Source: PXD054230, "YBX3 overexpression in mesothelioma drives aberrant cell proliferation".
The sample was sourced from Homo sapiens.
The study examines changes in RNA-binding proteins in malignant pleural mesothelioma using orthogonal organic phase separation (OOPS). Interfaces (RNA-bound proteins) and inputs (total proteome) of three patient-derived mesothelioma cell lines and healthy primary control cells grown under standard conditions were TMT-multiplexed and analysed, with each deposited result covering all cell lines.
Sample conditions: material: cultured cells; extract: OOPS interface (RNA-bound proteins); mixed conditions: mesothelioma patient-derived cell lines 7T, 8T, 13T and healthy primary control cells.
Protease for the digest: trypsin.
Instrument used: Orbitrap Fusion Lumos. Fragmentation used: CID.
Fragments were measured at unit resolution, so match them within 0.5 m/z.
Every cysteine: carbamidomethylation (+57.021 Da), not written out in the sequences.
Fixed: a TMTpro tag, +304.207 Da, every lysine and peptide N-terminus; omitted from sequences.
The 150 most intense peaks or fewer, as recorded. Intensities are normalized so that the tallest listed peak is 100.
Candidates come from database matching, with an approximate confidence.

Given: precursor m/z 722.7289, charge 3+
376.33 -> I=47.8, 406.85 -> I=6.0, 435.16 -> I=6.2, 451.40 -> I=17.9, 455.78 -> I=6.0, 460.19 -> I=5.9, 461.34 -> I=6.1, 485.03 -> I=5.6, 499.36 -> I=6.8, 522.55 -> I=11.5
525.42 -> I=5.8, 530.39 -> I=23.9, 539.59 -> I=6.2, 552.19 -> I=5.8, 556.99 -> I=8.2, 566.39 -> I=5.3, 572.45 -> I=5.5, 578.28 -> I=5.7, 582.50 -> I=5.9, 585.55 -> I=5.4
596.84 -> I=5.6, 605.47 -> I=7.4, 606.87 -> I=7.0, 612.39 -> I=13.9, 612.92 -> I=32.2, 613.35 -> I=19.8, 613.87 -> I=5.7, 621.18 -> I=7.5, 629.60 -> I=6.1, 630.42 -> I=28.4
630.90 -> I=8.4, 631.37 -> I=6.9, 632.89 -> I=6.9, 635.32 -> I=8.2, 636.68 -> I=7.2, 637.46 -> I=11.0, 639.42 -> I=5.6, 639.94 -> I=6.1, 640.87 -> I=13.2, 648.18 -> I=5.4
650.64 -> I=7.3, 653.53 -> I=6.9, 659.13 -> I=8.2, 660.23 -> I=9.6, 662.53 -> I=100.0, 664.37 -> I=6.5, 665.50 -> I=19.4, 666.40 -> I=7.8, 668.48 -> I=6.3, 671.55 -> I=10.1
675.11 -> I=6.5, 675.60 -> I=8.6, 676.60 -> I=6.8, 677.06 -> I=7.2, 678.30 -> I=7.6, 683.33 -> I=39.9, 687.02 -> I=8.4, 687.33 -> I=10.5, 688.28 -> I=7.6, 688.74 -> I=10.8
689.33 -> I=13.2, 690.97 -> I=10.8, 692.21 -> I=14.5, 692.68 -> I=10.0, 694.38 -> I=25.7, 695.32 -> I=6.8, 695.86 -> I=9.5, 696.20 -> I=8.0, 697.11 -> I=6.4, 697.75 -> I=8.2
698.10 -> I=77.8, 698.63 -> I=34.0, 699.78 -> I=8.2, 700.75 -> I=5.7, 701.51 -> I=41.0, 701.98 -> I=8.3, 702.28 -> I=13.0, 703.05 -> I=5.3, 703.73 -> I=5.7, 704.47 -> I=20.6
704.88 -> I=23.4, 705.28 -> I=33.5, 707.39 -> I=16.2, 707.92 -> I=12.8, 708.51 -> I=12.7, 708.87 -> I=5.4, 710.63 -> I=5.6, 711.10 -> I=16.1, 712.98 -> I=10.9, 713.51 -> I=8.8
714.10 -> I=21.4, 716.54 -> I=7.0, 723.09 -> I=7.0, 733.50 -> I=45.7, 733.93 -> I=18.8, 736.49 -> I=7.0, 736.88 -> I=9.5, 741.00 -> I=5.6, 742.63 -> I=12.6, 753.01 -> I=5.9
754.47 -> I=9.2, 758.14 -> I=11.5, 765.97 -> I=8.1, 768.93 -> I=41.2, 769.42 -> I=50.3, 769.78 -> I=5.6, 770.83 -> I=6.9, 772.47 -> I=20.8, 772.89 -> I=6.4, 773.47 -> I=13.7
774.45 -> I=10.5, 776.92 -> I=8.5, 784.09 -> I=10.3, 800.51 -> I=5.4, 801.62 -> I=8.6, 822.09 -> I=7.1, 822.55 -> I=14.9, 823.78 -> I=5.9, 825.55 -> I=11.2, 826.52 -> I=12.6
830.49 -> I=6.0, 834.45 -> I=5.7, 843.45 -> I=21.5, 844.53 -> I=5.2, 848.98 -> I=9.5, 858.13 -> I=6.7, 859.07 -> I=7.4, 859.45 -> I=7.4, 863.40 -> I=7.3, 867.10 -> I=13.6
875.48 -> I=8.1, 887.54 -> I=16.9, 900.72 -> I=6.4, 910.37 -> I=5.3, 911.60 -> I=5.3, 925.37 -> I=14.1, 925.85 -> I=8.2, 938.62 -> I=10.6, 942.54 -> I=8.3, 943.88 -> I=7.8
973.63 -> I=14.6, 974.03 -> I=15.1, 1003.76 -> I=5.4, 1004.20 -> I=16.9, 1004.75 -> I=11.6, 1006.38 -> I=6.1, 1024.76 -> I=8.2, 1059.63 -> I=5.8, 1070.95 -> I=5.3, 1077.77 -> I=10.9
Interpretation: AFLADPSAFVAAAPVAAATT (prob. 90%)
Chemical formula: C94[13C]7H157N21[15N]2O29; Monoisotopic mass: 2165.1693 Da; Precursor mass error: -2.0 ppm; Share of listed intensity explained: 29%; Protein match: Large ribosomal subunit protein uL10 (RPLP0, P05388); Protein positions: 267-286; Neutral mass: 2165.165 Da; Specificity: one end was not made by the enzyme; Stretches of unproven order: F2-D5, P6-F9, P14-V15
Labelled peaks:
* 376.33 = b_1
* 612.39 = y_7-H2O
* 612.92 = b_9^2+
* 630.42 = y_7
* 662.53 = b_10^2+
* 698.10 = b_11^2+
* 701.51 = y_8
* 733.50 = b_12^2+
* 754.47 = y_9-H2O
* 769.42 = b_13^2+
* 772.47 = y_9
* 822.55 = b_5
* 843.45 = y_10
* 844.53 = y_10 isotope
* 867.10 = b_15^2+
* 942.54 = y_11
* 973.63 = b_18^2+
* 1059.63 = b_8-H2O